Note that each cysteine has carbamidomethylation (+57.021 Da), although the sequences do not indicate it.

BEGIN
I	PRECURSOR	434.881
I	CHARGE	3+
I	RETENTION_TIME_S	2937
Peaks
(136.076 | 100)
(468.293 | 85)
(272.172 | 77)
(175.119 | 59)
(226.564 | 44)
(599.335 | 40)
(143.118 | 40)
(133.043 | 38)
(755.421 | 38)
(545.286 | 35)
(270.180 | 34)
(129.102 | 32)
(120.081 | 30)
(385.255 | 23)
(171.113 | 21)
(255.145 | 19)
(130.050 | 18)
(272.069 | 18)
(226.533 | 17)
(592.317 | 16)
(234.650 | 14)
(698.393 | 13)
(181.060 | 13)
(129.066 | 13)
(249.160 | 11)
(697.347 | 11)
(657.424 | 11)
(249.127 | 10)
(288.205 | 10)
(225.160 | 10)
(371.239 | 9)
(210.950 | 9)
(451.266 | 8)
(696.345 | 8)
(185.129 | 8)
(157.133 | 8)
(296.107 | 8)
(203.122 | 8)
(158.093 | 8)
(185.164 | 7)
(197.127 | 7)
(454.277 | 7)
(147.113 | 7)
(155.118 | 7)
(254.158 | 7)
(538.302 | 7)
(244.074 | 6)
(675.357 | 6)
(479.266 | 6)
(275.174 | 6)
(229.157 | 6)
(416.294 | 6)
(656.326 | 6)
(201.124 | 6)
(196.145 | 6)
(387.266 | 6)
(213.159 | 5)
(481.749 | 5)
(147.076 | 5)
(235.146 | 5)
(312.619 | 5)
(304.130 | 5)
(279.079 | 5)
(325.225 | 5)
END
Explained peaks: 120.081 Imm-F | 136.076 Imm-Y | 158.093 y1-17 | 175.119 y1 | 249.160 a2 | 288.205 y2 | 451.266 y3 | 538.302 y4 | 675.357 y5
Match: LYGM(+15.99)FHSYLR
How sure: 98%
Not ruled out: nothing close
Modifications: oxidation on M4; Formula: C61H87N15O15S; Calculated monoisotopic mass: 1301.6227 Da; Share of listed intensity explained: 21%; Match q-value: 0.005; Species: Fervidobacterium changbaicum

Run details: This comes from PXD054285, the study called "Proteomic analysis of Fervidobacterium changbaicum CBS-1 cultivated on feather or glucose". Organism of origin: Fervidobacterium changbaicum. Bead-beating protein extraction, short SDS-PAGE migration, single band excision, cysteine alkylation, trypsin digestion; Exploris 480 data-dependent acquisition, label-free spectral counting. The digest was prepared with trypsin. Tandem mass spectra were obtained on Orbitrap Exploris 480.